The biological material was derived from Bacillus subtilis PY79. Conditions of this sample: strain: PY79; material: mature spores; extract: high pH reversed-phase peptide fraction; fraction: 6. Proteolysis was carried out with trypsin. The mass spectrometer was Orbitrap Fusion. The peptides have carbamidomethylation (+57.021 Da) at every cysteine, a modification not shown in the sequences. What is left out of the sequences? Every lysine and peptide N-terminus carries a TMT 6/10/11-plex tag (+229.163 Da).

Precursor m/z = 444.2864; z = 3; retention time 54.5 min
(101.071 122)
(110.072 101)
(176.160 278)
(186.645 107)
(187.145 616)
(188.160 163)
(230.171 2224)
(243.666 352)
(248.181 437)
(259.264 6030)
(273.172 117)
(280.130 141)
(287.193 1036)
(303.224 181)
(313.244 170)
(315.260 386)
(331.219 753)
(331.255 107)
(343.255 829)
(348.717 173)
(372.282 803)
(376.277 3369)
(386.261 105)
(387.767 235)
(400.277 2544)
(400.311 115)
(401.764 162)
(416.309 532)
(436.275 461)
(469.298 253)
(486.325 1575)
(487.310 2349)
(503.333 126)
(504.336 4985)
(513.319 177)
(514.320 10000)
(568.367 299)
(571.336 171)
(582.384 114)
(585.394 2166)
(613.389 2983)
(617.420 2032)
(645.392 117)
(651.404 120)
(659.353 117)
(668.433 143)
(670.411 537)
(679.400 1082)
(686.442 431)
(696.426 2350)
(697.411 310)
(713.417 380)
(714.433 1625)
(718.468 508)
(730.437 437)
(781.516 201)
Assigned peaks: y1 = 376.28 | y2 = 504.34 | y3 = 617.42 | y4 = 718.47 | b1 = 287.19 | b2 = 400.28 | b3 = 514.32 | b4 = 613.39 | b5 = 714.43 | y2-NH3 = 487.31 | b5-H2O = 696.43 | b5-NH3 = 697.41 | a2 = 372.28 | a3 = 486.33 | a4 = 585.39 | a5 = 686.44 | immonium Q = 101.07 | cleaved tag = 230.17
Proposed peptides:
#1 GLNVTIQK (confidence 99%)
PTMs: only the fixed ones
Chemical formula: C54[13C]8H109N13[15N]2O16
Calculated monoisotopic mass: 1329.8386 Da
Matched intensity: 71%
Cleavages seen: 7 of 7
Protein: CTP synthase (pyrG, P13242)
Location: 32-39
Organism: Bacillus subtilis
Residues whose order the peaks leave open: none